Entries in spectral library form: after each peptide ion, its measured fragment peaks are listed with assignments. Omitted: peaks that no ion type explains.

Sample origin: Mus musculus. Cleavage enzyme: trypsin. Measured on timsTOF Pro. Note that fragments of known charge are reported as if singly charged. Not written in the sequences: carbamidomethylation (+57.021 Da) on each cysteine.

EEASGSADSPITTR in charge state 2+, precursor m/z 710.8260
1274.591;10 (y13-NH3)
1162.555;20 (y12)
1091.528;77 (y11)
1074.495;8 (y11-NH3)
1004.492;75 (y10)
986.486;33 (y10-H2O)
860.442;100 (y8)
789.405;71 (y7)
702.322;18 (parent-NH3++)
674.373;75 (y6)
587.348;52 (y5)
572.776;19 (y12-H2O++)
490.300;16 (y4)
417.158;20 (b4)
399.144;42 (b4-H2O)
377.217;33 (y3)
Probability correct: 0.99

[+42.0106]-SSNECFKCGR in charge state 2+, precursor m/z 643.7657
1286.521;100 (parent)
1157.479;35 (y9)
1070.449;4 (y8)
1053.424;6 (y8-NH3)
956.405;23 (y7)
939.395;8 (y7-H2O isotope)
938.394;6 (y7-H2O)
827.363;57 (y6)
667.333;50 (y5)
650.312;3 (y5-NH3)
520.266;25 (y4)
519.195;2 (b8-H2O++)
503.244;2 (y4-NH3)
478.702;3 (y7++)
460.169;14 (b4)
414.182;6 (y6++)
392.168;26 (y3)
374.158;3 (y3-H2O)
331.123;4 (b3)
314.093;6 (b3-NH3)
313.111;3 (b3-H2O)
308.103;3 (int CF)
280.109;5 (int CF-CO)
276.171;1 (int FK)
244.091;2 (int NE)
217.080;2 (b2)
Probability correct: 0.99

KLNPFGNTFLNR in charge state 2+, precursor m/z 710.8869
1420.768;100 (parent)
1179.591;37 (y10)
1162.558;3 (y10-NH3)
1161.572;2 (y10-H2O)
1065.546;80 (y9)
968.497;20 (y8)
951.464;13 (y8-NH3)
821.425;36 (y7)
764.402;5 (y6)
650.361;8 (y5)
581.292;3 (y10-H2O++)
549.310;4 (y4)
402.240;5 (y3)
356.225;5 (b3)
339.200;3 (b3-NH3)
338.214;5 (b3-H2O)
Probability correct: 0.99

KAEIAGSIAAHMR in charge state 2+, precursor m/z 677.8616
1226.600;6 (y12)
1155.591;49 (y11)
1138.564;6 (y11-NH3)
1026.545;67 (y10)
913.461;96 (y9)
895.458;13 (y9-H2O)
842.426;100 (y8)
825.408;5 (y8-NH3)
785.396;39 (y7)
752.436;11 (b8-H2O)
681.343;10 (y6-NH3)
668.859;24 (parent-H2O++)
657.361;14 (b7)
585.294;9 (y5)
568.268;10 (y5-NH3)
513.299;25 (b5)
485.305;12 (a5)
443.212;13 (y3)
442.262;14 (b4)
424.257;15 (b4-H2O)
329.176;46 (b3)
311.173;13 (b3-H2O)
Probability correct: 0.98